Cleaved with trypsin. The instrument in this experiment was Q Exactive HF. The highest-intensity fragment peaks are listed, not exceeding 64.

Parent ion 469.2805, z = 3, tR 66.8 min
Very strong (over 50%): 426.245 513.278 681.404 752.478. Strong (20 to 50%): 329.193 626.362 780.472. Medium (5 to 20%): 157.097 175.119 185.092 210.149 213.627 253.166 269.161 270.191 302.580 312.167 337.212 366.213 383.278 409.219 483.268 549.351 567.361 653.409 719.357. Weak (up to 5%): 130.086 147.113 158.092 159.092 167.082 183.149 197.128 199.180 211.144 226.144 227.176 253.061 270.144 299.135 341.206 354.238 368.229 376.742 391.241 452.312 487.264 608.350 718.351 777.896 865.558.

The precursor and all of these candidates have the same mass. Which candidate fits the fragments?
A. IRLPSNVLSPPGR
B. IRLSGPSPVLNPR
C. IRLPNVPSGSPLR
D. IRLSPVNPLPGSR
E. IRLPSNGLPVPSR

A
Matches (b and y ions) = 12 for A, 3 for B, 3 for C, 6 for D and 6 for E.

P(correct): 0.99
What each peak is:
681.40 b6
513.28 y5
752.48 a7
426.25 y4
626.36 y6
780.47 b7
329.19 y3
175.12 y1
653.41 a6
213.63 y4^2
312.17 y3-NH3
409.22 y4-NH3
253.17 b2-NH3
157.10 int PS-CO
567.36 b5
185.09 int PS
270.19 b2
549.35 b5-H2O
383.28 b3
183.15 int LP-CO
211.14 int LP
299.14 int PSN
608.35 y6-H2O
167.08 int PS-H2O
158.09 y1-NH3
341.21 b6^2